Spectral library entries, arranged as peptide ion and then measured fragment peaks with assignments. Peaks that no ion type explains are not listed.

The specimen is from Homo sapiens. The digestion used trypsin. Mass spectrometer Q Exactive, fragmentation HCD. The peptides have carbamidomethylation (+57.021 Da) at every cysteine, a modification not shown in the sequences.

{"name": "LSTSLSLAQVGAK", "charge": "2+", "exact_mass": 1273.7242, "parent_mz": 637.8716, "mz_values": [101.071,129.102,130.086,147.112,173.128,183.112,201.123,228.133,275.170,299.170,371.192,374.238,400.218,485.271,573.333,686.415,886.536,973.563,1074.615], "intensity_values": [0.272,0.577,0.258,0.547,0.849,0.375,1.000,0.182,0.615,0.228,0.322,0.498,0.207,0.189,0.706,0.431,0.447,0.477,0.245], "annotation": ["imm Q","y1-18","y1-17","y1","a2","b2-18","b2","internal-VGA","y3","internal-AQV","b4-18","y4","internal-SLAQ","y5-17","y6","y7","y9","y10","y11"]}
Confidence: 0.99